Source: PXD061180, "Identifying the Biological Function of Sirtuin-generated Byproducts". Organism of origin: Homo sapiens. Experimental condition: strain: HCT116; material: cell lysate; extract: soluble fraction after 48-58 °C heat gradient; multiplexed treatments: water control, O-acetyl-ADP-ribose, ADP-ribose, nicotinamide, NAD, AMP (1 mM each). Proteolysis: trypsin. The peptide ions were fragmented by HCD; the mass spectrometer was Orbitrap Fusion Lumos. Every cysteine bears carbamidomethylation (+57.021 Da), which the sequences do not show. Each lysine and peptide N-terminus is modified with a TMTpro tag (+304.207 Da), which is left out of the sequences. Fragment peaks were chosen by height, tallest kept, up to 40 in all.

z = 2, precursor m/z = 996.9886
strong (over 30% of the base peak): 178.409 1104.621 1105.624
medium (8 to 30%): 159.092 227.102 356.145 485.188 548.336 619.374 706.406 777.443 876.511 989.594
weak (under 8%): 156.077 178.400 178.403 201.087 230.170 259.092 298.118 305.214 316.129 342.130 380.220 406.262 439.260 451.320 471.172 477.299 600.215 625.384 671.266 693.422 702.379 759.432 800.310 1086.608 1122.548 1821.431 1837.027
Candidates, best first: {"TAAASAVLDPEEEWEA": 0.99}
Modified residues: only the fixed ones | Molecular formula: C81[13C]7H134N18[15N]2O32 | Precursor error: -1.1 ppm | Organism: Homo sapiens | Peptide ends: one end was not made by the enzyme
Interpreted peaks: 1105.624 b9 iso1 | 1104.621 b9 | 876.511 b7 | 777.443 b6 | 356.145 int. PEE | 485.188 int. PEEE | 989.594 b8 | 619.374 b4 | 159.092 imm(W) | 706.406 b5 | 548.336 b3 | 759.432 b6-18 | 406.262 b1 | 477.299 b2 | 305.214 intact tag | 201.087 y2-18 | 800.310 int. PEEEWE | 1086.608 b9-18 | 471.172 int. DPEE | 342.130 int. DPE | 671.266 int. PEEEW